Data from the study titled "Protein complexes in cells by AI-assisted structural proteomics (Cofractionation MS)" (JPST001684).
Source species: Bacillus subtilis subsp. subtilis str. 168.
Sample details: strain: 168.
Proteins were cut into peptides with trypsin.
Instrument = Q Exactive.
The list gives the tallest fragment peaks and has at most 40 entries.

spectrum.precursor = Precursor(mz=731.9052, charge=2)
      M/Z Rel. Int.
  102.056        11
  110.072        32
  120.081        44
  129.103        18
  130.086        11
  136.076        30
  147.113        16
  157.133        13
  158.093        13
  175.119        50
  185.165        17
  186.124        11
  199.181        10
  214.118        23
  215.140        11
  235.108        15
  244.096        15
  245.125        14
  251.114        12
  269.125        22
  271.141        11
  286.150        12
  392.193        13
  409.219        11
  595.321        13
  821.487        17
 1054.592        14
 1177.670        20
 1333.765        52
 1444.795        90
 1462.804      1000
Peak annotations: {"a1": 102.056, "imm(F)": 120.081, "y1-NH3": 158.093, "y1": 175.119, "y2-NH3": 245.125, "b2-NH3": 269.125, "b2": 286.150, "y3-NH3": 392.193, "y3": 409.219, "y5": 595.321, "y7": 821.487, "b9": 1054.592, "y10": 1177.670, "y11": 1333.765, "p": 1462.804}
Ranked matches:
- ERLNELLSVFSR: near certain
Chemical formula: C64H107N19O20
Theoretical neutral mass: 1461.7940 Da
Intensity explained: 80%
From protein: Pyrroline-5-carboxylate reductase 3 (proG, Q00777)
Taxon: Bacillus subtilis
Neutral mass: 1461.796 Da
Residues whose order the peaks leave open: L3-E5, S8-V9, F10-S11